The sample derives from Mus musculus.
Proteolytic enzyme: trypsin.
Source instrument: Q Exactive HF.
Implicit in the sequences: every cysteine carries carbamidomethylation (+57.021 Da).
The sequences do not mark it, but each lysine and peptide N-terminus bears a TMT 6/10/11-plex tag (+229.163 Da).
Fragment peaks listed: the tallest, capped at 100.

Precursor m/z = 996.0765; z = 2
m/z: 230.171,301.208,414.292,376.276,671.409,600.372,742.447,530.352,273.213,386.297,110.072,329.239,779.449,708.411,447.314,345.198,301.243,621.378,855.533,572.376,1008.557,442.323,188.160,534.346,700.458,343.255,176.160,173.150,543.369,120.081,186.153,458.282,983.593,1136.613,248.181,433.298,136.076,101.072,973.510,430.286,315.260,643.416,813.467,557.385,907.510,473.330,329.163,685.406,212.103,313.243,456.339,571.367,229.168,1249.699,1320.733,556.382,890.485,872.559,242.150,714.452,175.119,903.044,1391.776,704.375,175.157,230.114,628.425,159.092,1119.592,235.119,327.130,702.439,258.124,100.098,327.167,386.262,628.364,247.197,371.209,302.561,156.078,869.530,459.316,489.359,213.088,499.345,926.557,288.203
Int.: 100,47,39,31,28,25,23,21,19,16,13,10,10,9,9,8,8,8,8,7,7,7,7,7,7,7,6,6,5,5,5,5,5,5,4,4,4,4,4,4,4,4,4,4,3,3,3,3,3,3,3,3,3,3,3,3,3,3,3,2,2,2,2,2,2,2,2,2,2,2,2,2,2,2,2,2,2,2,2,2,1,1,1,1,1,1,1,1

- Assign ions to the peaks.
  y1	376.276
y2	447.314
y3	534.346
y4	621.378
y5	708.411
y6	779.449
y7	907.510
y8	1008.557
y9	1136.613
y10	1249.699
y11	1320.733
y12	1391.776
b1	301.208
b2	414.292
b3	600.372
b4	671.409
b5	742.447
b6	855.533
b7	983.593
y2-NH3	430.286
y7-NH3	890.485
y9-NH3	1119.592
a1	273.213
a2	386.297
a3	572.376
a4	643.416
a5	714.452
int QT-H2O	212.103
int QT	230.114
int LQ	242.150
int WA	258.124
int WAA	329.163
int IWA	371.209
imm(Q)	101.072
imm(W)	159.092
intact tag	230.171

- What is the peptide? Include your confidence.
  AIWAALQTQASSSAK [99%]

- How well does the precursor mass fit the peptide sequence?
  The error is +6.6 ppm, given a calculated m/z of 996.0699.

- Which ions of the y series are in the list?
  y1, y2, y3, y4, y5, y6, y7, y8, y9, y10, y11 and y12.

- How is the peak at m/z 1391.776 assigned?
  The ion observed at m/z 1391.776 is y12. It represents the last 12 residues (AALQTQASSSAK), charge 1+.